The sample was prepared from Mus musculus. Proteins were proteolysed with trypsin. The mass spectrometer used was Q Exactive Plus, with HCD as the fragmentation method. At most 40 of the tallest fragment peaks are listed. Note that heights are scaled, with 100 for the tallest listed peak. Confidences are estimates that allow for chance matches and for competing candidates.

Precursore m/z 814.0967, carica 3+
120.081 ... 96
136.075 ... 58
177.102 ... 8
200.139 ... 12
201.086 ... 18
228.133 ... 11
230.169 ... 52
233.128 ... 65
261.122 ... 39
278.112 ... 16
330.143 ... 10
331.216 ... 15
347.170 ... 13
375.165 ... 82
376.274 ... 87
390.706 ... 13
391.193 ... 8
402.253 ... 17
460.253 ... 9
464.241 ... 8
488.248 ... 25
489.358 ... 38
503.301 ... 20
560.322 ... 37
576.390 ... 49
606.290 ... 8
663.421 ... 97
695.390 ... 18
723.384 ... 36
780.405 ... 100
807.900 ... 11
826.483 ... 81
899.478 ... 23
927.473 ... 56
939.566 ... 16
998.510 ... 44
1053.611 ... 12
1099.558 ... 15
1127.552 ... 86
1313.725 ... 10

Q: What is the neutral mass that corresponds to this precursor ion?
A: The calculation (m/z − 1.00728) × 3 returns 2439.268 Da.

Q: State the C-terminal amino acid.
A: Lysine (K).

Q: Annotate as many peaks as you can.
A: y1 +K[TMT6plex] 376.274, y2 +L 489.358, y3 +S 576.390, y4 +S 663.421, y5 +Y 826.483, y6 +L 939.566, y7 +N 1053.611, y9 +PY 1313.725, b1 +[TMT6plex]-T 331.216, b2 +A 402.253, b3 +T 503.301, b4 +G 560.322, b5 +Y 723.384, b6 +G 780.405, b7 +F 927.473, b8 +A 998.510, b9 +E 1127.552, a5 695.390, a7 899.478, a9 1099.558, int NL-CO 200.139, int AE 201.086, int NL 228.133, int PY-CO 233.128, int PY 261.122, int YN 278.112, int PYN 375.165, int YNL 391.193, int PYNL 488.248, imm(F) 120.081, imm(Y) 136.075, cleaved tag 230.169

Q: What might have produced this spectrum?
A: [TMT6plex]-TATGYGFAEPYNLYSSLK[TMT6plex] [0.99]